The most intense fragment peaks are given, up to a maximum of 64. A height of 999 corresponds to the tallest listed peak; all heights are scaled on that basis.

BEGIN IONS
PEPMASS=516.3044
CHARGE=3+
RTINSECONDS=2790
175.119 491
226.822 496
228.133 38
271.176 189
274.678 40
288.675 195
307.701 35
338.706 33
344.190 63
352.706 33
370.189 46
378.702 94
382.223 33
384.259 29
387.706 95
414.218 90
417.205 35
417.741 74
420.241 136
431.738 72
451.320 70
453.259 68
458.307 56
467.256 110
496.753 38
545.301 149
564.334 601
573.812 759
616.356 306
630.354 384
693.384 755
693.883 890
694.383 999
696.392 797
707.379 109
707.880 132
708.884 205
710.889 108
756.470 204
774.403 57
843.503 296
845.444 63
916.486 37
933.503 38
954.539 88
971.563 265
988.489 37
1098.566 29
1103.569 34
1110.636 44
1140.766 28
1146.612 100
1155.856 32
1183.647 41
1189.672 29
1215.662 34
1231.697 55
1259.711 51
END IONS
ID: (tmtpro)-DRQSAAVGGLIR - near certain
Calculated monoisotopic mass: 1545.8912 Da | Error: +0.1 ppm | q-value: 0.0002 | Species: Bdellovibrio bacteriovorus | Stretches of unproven order: V7-G8
Peak assignments:
y_1	175.119
int AVG	228.133
y_2-NH3	271.176
b_2++	288.675
y_6++	307.701
b_3-NH3++	344.190
b_3++	352.706
y_3-NH3	384.259
b_4-NH3++	387.706
b_1	420.241
b_5++	431.738
y_4	458.307
b_6++	467.256
b_8++	545.301
y_11++	564.334
b_9++	573.812
b_10++	630.354
y_8	756.470
b_4-NH3	774.403
y_9	843.503
b_5-NH3	845.444
b_6-NH3	916.486
b_6	933.503
y_10-NH3	954.539
y_10	971.563
y_11-NH3	1110.636
b_9	1146.612
b_10	1259.711

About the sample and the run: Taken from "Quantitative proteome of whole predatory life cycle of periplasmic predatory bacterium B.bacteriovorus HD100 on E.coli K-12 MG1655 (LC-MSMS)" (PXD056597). The sample comes from Bdellovibrio bacteriovorus HD100. Experimental condition: strain: HD100 and K-12 MG1655; material: cell pellet; genotype: wild type; medium: Ca/HEPES buffer. enzyme=trypsin. Spectra were acquired on Orbitrap Fusion Lumos.